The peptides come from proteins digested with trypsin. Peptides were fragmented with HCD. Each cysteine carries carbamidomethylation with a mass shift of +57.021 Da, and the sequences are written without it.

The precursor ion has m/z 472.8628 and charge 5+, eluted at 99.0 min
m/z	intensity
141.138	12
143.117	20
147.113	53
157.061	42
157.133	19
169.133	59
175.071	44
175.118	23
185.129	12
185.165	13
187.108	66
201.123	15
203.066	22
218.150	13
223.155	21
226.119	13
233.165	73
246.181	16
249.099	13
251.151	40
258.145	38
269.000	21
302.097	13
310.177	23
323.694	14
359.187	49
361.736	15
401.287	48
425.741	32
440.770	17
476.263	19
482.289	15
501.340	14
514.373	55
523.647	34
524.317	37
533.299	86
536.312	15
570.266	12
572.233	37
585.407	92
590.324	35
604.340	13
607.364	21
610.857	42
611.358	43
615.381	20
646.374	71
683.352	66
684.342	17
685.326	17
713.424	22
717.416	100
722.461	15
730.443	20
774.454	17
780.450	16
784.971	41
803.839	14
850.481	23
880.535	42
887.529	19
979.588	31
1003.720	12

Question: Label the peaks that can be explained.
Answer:
| m/z | ion |
|---|---|
| 175.071 | a(2)+ |
| 175.118 | y(1)+ |
| 203.066 | b(2)+ |
| 258.145 | int. VSA |
| 361.736 | y(6)++ |
| 401.287 | y(3)+ |
| 440.770 | y(8)++ |
| 476.263 | int. PQHL |
| 514.373 | y(4)+ |
| 523.647 | y(14)+++ |
| 585.407 | y(5)+ |
| 615.381 | y(11)++ |
| 722.461 | y(6)+ |
| 784.971 | y(14)++ |
| 880.535 | y(8)+ |

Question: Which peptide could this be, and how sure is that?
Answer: SDNPQHLPLEHLVSAHALIIR
Estimated probability: 99%

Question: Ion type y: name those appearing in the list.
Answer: y1, y3, y4, y5, y6, y8, y11 and y14.

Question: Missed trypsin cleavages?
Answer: Count: 0.

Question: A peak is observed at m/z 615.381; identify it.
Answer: The peak at m/z 615.381 is assigned to y(11)++, which represents the last 11 residues (HLVSAHALIIR), charge 2+.